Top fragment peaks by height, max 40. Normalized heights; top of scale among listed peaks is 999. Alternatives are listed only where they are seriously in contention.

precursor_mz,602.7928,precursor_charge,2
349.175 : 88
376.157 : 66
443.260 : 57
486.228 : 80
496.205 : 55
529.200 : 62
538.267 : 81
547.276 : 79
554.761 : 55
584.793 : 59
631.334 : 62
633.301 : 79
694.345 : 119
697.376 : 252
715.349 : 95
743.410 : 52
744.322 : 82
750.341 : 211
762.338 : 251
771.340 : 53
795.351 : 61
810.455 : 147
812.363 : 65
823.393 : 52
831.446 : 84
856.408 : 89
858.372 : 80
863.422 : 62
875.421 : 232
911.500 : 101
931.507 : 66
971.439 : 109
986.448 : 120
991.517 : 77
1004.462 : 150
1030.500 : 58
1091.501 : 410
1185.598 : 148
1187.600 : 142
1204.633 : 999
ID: LSELEFHN[Deamidated]SK
Match confidence: 0.98
Share of listed intensity explained: 34%
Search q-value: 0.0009
Order taken from the database: S9-K10
Annotation: 349.18 -> y3, 486.23 -> y4, 529.20 -> internal EFHN[Deamidated], 633.30 -> y5, 744.32 -> y6-H2O, 762.34 -> y6, 856.41 -> b7, 875.42 -> y7, 971.44 -> b8, 986.45 -> y8-H2O, 1004.46 -> y8, 1091.50 -> y9

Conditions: This one is from Homo sapiens. Recorded for this sample: material: esophageal biopsy. For digestion, trypsin was used. The instrument in this experiment was timsTOF Pro 2.